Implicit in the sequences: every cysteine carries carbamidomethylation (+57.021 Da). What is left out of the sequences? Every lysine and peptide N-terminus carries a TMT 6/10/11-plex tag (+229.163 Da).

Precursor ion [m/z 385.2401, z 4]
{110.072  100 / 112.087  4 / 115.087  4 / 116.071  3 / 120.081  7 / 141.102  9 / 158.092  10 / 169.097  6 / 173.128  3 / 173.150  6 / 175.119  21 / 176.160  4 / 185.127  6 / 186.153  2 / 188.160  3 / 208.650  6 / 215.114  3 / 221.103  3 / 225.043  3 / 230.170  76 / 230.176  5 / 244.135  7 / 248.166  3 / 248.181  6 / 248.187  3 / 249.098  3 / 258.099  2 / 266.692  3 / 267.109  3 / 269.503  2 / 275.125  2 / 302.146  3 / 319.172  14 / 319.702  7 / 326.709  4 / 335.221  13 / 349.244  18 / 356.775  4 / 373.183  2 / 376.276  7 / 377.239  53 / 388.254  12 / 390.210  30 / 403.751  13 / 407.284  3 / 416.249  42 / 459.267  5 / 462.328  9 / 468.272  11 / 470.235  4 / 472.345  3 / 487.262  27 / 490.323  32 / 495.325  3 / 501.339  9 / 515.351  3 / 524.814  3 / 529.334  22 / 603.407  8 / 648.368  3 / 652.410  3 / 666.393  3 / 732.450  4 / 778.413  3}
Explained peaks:
| m/z | ion |
|---|---|
| 175.119 | y1 +R |
| 266.692 | y2²⁺ +K |
| 335.221 | y3²⁺ +H |
| 403.751 | y4²⁺ +H |
| 269.503 | y4³⁺ |
| 468.272 | y5²⁺ +E |
| 524.814 | y6²⁺ +L |
| 377.239 | b1 +F |
| 490.323 | b2 +L |
| 603.407 | b3 +L |
| 732.450 | b4 +E |
| 158.092 | y1-NH3 |
| 515.351 | y2-NH3 |
| 652.410 | y3-NH3 |
| 326.709 | y3-NH3²⁺ |
| 459.267 | y5-H2O²⁺ |
| 349.244 | a1 |
| 462.328 | a2 |
| 249.098 | internal EH-H2O |
| 267.109 | internal EH |
| 275.125 | internal HH |
| 495.325 | internal HK |
| 110.072 | H immonium |
| 112.087 | R-NH3 immonium |
| 120.081 | F immonium |
| 230.170 | intact tag |
Interpretation: FLLEHHKR
Confidence: confident
Other candidates: none close
PTMs: only the fixed ones
Chemical formula: C66[13C]8H118N18[15N]2O15
Monoisotopic mass: 1536.9295 Da
Share of listed intensity explained: 59%
Backbone bonds with an ion: 7 of 7
Source protein: DCN1-like protein 1 (DCUN1D1, Q96GG9)
Species: Homo sapiens
Neutral mass: 1536.931 Da
Apparently also in the isolation window: WIHPASGR (3+, m/z 384.89): y3 319.172, y4 390.210, y5 487.262, b2 529.334, b3 666.393

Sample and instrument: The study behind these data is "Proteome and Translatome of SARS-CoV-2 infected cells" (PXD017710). Sample from Homo sapiens. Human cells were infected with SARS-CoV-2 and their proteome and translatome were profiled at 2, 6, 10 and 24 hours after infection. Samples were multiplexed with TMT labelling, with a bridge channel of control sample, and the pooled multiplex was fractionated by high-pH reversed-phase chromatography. Conditions of this sample: run type: fraction series; material: cells; fraction: 8. Digest: trypsin. Spectra from Q Exactive HF, fragmentation method HCD.